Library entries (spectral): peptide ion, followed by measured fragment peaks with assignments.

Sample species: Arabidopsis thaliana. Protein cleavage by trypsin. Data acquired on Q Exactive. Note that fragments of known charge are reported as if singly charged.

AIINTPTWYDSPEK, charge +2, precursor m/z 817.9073
121.290 (2)
129.887 (2)
130.681 (2)
133.990 (3)
134.045 (2)
136.698 (2)
147.366 (3)
155.553 (3)
157.133 (14) "a2"
177.516 (3)
177.869 (3)
185.128 (11) "b2"
185.607 (3)
228.134 (9) "internal IN"
239.094 (4)
252.530 (3)
259.988 (4)
299.060 (8)
320.439 (3)
336.322 (3)
355.068 (23)
357.067 (10)
357.907 (4)
373.207 (4) "y3"
439.375 (3)
460.240 (10) "y4"
500.116 (4)
529.996 (4)
575.265 (4) "y5"
603.278 (10) "y10-H2O 2+"
660.294 (6) "y11-H2O 2+"
717.341 (5)
738.325 (10) "y6"
980.353 (7)
982.437 (4)
1013.302 (4)
1122.505 (100) "y9"
1223.548 (13) "y10"
1320.574 (7) "y11-NH3"
1337.600 (24) "y11"
1353.227 (6)
1450.680 (8) "y12"
1505.691 (6)
1632.586 (6)
Probability: 99%

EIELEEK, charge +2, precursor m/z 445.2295
129.065 (4)
129.102 (5) "y1-H2O"
130.086 (3) "y1-NH3"
147.112 (7) "y1"
149.044 (10)
158.099 (4)
167.055 (8)
169.133 (1)
175.118 (2)
197.128 (36)
203.120 (12)
215.138 (14) "a2"
223.063 (2)
225.042 (6)
225.122 (11) "b2-H2O"
231.115 (3)
240.133 (2)
241.081 (1)
243.133 (5) "b2"
258.144 (11) "y2-H2O"
259.091 (2)
276.154 (11) "y2"
285.008 (1)
324.985 (3)
326.169 (2)
341.016 (20)
342.996 (4)
354.165 (8) "b3-H2O"
355.069 (3)
359.027 (100)
359.239 (5)
369.175 (3)
372.176 (2) "b3"
387.186 (16) "y3-H2O"
405.197 (8) "y3"
429.087 (6)
474.265 (2)
490.248 (1)
518.280 (20) "y4"
545.302 (3)
629.311 (19) "y5-H2O"
642.317 (2)
647.322 (23) "y5"
659.344 (22)
731.389 (1)
758.411 (6)
760.407 (1) "y6"
Probability: 98%

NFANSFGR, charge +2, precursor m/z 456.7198
120.081 (28) "imm. F"
125.760 (2)
135.744 (3)
175.087 (7)
175.119 (7) "y1"
175.153 (3)
188.479 (3)
217.097 (5)
234.124 (49) "a2"
257.643 (3)
262.118 (4) "b2"
263.530 (4)
274.118 (4)
296.720 (4)
418.681 (4)
420.013 (5)
428.057 (15)
447.173 (10)
466.239 (12) "y4"
518.189 (6)
555.360 (9)
556.307 (5)
563.267 (4)
580.283 (48) "y5"
651.320 (100) "y6"
665.325 (6)
693.307 (6)
742.970 (5)
808.374 (27)
906.188 (6)
Probability: 95%